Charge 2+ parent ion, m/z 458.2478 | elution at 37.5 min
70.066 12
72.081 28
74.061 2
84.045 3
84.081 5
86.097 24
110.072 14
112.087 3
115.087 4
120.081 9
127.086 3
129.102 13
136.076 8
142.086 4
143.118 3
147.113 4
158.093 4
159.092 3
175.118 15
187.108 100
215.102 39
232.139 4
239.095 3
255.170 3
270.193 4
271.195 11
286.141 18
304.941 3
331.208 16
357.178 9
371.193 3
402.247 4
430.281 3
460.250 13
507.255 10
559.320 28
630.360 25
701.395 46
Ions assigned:
y1 +R: 175.118
y2 +G: 232.139
y3 +V: 331.208
y4 +E: 460.250
y6 +VA: 630.360
y7 +A: 701.395
b2 +DV: 215.102
b3 +A: 286.141
y1-NH3: 158.093
a2: 187.108
internal-AEVG: 357.178
internal-AVAE: 371.193
imm. V: 72.081
imm. E-H2O: 84.045
imm. R-NH3: 112.087
Peptide: DVAVAEVGR (75%) or DVAAVEVGR (25%)
These differ by one swap of neighbours.

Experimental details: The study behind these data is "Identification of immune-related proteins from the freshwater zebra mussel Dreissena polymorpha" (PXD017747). In terms of species, the sample is from Dreissena polymorpha. Protein digestion was performed with trypsin. Analysis was carried out on Q Exactive HF.